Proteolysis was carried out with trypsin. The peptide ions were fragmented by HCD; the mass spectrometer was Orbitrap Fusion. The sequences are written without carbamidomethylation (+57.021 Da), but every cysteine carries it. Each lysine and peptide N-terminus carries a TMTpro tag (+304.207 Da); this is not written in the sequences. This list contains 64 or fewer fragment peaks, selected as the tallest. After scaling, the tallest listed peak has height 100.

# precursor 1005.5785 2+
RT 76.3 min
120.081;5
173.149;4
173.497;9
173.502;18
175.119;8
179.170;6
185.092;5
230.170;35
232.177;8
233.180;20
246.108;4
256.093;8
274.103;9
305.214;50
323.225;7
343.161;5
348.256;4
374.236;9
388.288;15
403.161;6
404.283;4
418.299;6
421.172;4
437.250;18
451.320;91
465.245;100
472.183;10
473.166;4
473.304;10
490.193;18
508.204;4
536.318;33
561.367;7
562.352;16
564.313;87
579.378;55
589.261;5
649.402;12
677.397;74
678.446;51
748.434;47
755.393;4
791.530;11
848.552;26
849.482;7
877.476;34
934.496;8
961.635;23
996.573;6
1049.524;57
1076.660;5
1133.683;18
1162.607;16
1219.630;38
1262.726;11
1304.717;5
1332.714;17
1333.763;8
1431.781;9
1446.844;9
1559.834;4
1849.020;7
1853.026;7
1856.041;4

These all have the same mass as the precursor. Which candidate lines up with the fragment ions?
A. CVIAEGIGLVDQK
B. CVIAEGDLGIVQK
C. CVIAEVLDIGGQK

The answer is B, CVIAEGDLGIVQK.

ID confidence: 0.99
Peaks accounted for:
intact tag	305.21
internal GDLG	343.16
a1	437.25
y1	451.32
b1	465.25
a2	536.32
y2-H2O	561.37
y2-NH3	562.35
b2	564.31
y2	579.38
a3	649.40
b3	677.40
y3	678.45
b4	748.43
y4	791.53
y5	848.55
a5	849.48
b5	877.48
b6	934.50
y6	961.64
parent-H2O 2+	996.57
b7	1049.52
y7	1076.66
y8	1133.68
b8	1162.61
b9	1219.63
y9	1262.73
a10	1304.72
b10	1332.71
y10	1333.76
b11	1431.78
y11	1446.84
b12	1559.83